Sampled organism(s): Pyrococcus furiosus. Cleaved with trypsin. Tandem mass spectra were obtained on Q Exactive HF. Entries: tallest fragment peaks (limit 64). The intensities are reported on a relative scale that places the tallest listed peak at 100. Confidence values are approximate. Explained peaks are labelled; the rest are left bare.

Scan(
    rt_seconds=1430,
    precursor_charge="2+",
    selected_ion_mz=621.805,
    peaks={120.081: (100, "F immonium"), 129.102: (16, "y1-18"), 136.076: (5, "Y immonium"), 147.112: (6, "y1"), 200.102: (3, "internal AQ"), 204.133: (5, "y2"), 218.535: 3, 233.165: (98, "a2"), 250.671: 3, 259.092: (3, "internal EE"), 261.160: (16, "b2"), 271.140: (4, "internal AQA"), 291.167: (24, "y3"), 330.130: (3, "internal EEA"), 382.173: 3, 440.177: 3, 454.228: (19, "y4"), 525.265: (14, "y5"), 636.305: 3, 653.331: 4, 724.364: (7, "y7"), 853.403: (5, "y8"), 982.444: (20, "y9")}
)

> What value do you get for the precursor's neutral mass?
1241.595 Da, found by subtracting 1.00728 from the m/z and multiplying the difference by 2.

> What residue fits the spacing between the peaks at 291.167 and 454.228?
The residue matching the gap of 163.061 is tyrosine (Y), residue mass 163.063.

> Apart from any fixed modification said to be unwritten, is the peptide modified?
No reportable modification.

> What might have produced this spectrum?
FIEEAQAYSGK - 0.99

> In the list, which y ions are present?
y1, y2, y3, y4, y5, y7, y8 and y9.

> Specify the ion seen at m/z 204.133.
m/z 204.133 represents y2, namely the last 2 residues (GK), charge 1+.